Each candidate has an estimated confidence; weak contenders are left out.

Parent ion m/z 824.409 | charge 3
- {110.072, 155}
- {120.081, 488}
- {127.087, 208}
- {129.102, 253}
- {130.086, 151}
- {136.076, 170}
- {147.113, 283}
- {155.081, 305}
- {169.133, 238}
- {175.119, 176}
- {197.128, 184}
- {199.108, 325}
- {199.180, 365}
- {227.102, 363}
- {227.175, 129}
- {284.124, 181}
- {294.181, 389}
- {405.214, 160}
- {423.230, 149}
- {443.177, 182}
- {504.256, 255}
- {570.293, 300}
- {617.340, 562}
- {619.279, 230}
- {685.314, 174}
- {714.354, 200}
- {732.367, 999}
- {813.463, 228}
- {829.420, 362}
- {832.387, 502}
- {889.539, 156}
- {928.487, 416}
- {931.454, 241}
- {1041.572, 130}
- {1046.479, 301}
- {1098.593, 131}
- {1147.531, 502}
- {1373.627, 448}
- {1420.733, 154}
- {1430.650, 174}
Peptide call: DPPHTAIPVLGPETDVFDFEFK (confidence 99%)
Modifications: none | Molecular formula: C116H167N25O35 | Explained intensity: 87% | Bonds covered: 14 of 21 | Protein match: Uncharacterized protein LOC118281201 (LOC118281201, A0A9R0DK20) | Location: 316-337 | Measured neutral mass: 2470.205 Da
Fragment ions: imm H 110.072; imm F 120.081; GP-CO internal 127.087; y1-H2O 129.102; y1-NH3 130.086; y1 147.113; GP internal 155.081; PV-CO internal 169.133; PV internal 197.128; PE-CO internal 199.108; PE internal 227.102; GPE internal 284.124; y2 294.181; y3-H2O 405.214; PETD internal 443.177; PPHTA internal 504.256; y4 570.293; PPHTAI internal 617.340; b6 619.279; y5 685.314; b7-H2O 714.354; b7 732.367; b8 829.420; y6 832.387; b9 928.487; y7 931.454; b10 1041.572; y8 1046.479; b11 1098.593; y9 1147.531; y11 1373.627; y12 1430.650

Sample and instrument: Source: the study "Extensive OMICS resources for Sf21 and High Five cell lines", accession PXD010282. Species in the dataset: Spodoptera frugiperda and Trichoplusia ni. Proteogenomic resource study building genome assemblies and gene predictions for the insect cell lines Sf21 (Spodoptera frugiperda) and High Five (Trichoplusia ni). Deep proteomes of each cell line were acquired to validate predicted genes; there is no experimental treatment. Recorded for this sample: strain: Sf21; material: cells; extract: tryptic peptides, high pH reversed-phase prefractionated; method: MaxQuant Andromeda peak list, HCD FTMS. Proteins were cut into peptides with trypsin. Fragments with a clear isotope pattern were recalculated as singly charged ions.